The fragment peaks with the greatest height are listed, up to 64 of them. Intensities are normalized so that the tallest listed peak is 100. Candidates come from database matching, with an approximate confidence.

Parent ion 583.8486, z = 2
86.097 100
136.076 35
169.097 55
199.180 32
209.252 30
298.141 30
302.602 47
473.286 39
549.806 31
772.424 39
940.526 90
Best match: LLPAEAVLAGGR - 90%
Modifications: none
Formula: C52H91N15O15
Calculated monoisotopic mass: 1165.6819 Da
Mass error: +0.6 ppm
Bond coverage: 3 of 11
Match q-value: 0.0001
Neutral mass: 1165.683 Da
Annotation: 86.097 -> imm. L/I | 940.526 -> y10 | 169.097 -> int(PA) | 473.286 -> y5 | 772.424 -> y8 | 199.180 -> a2 | 298.141 -> int(PAE)

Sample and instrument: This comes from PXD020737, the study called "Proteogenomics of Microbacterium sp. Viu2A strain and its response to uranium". The biological material was derived from Microbacterium sp. Proteins separated briefly by SDS-PAGE, excised as polyacrylamide bands, trypsin-digested; peptides analysed by nanoLC-MS/MS on a Q Exactive HF with a 180-min gradient. Digestion was done with trypsin. These spectra were measured on Q Exactive HF.